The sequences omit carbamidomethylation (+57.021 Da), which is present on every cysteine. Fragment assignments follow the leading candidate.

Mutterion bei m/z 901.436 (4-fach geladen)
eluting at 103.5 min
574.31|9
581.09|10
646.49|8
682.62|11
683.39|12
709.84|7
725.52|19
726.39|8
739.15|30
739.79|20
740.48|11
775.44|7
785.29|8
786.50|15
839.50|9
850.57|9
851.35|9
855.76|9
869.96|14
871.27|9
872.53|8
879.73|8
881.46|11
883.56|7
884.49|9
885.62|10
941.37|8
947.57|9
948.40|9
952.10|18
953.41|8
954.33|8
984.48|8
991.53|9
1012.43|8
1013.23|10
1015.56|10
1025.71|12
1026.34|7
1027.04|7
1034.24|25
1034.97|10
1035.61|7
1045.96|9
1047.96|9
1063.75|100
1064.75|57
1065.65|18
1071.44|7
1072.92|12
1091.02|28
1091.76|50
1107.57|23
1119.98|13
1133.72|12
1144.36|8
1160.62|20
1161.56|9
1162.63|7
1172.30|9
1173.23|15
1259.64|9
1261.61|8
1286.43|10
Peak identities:
- y5+, 574.31
- y11+, 1160.62
- y12+, 1259.64
- y19++, 1063.75
- y20++, 1119.98
- b13++, 739.15
- b17++, 952.10
- b18++, 1025.71
- y11+ isotope, 1161.56
Suggested sequence: GFKGIMEGEYDHLPEQAFYMVGSIEEAVEKAK [0.90]
Formula: C162H244N38O51S2; Theoretical neutral mass: 3601.7109 Da; Share of listed intensity explained: 25%; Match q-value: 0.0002

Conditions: The proteins underwent trypsin digestion. Tandem mass spectra were obtained on LTQ Orbitrap Elite by means of CID fragmentation. The fragment scans are low resolution (about ±0.5 m/z).